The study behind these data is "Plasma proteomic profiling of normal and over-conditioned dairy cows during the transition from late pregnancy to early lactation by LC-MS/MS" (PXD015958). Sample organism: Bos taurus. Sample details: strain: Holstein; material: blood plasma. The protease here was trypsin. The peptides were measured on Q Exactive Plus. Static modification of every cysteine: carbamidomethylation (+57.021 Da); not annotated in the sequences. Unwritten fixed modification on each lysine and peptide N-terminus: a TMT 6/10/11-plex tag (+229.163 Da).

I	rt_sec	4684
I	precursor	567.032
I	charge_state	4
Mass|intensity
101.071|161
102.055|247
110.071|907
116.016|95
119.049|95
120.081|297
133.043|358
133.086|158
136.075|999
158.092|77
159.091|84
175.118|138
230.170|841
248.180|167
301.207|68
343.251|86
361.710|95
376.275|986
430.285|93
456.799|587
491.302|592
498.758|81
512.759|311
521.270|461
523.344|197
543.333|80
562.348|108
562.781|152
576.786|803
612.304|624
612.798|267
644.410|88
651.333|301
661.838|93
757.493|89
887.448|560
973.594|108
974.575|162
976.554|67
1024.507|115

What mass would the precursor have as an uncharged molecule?
2264.099 Da [(m/z − 1.00728) × 4].

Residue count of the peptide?
Length: 14 residues.

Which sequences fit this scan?
FFTFDHQAVYECDK [99%]

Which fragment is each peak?
136.075 = Y immonium, 376.275 = y(1), 110.071 = H immonium, 230.170 = whole tag, 576.786 = b(7)++, 612.304 = b(8)++, 491.302 = y(2), 887.448 = b(5), 133.043 = C(cam) immonium, 512.759 = b(6)++, 651.333 = y(3), 120.081 = F immonium, 102.055 = E immonium, 101.071 = Q immonium, 1024.507 = b(6), 661.838 = b(9)++